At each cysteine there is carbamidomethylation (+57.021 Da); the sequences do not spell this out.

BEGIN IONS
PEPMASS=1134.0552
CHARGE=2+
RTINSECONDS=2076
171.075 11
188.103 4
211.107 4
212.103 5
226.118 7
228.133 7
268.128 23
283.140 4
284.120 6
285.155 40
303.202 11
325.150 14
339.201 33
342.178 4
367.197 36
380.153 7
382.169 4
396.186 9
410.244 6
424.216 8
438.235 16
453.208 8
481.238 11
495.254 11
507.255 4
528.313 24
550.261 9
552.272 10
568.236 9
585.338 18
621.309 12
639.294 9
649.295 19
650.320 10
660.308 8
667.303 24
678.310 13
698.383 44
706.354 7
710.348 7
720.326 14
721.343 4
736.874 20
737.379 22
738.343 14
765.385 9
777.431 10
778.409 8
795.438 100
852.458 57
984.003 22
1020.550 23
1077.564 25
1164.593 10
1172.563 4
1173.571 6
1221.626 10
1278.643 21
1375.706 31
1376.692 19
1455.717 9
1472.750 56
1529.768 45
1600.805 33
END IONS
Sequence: GEGGPP(+15.99)GVAGPPGGSGPAGPP(+15.99)GPQGVK
Assignment confidence: moderate, 70%
Precursor neutral mass: 2266.096 Da
Peak annotations: 171.08 (internal-P(+15.99)G) | 211.11 (internal-PP(+15.99)) | 212.10 (internal-GGP) | 226.12 (internal-PQ) | 228.13 (internal-GVA) | 268.13 (internal-GPP(+15.99)) | 283.14 (internal-GPQ) | 285.16 (internal-QGV) | 303.20 (y3) | 325.15 (internal-GGPP(+15.99)) | 367.20 (internal-PP(+15.99)GV) | 380.15 (b5-H2O) | 396.19 (internal-P(+15.99)GPQ) | 438.24 (internal-PP(+15.99)GVA) | 453.21 (internal-P(+15.99)GPQG) | 495.25 (internal-PP(+15.99)GVAG) | 528.31 (y5) | 550.26 (internal-PP(+15.99)GPQG) | 568.24 (b7) | 585.34 (y6) | 649.30 (b8-H2O) | 667.30 (b8) | 698.38 (y7) | 710.35 (a9) | 720.33 (b9-H2O) | 736.87 (y17++) | 737.38 (y17++ isotope) | 738.34 (b9) | 765.39 (y18++) | 778.41 (y8-NH3) | 795.44 (y8) | 852.46 (y9) | 984.00 (y23++) | 1020.55 (y11) | 1077.56 (y12) | 1164.59 (y13) | 1221.63 (y14) | 1278.64 (y15) | 1375.71 (y16) | 1455.72 (y17-NH3) | 1472.75 (y17) | 1529.77 (y18) | 1600.81 (y19)

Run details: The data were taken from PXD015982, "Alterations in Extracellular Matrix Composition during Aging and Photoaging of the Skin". The sample was prepared from Homo sapiens. The digest was prepared with trypsin. The mass spectrometer used for acquisition was LTQ Orbitrap Velos.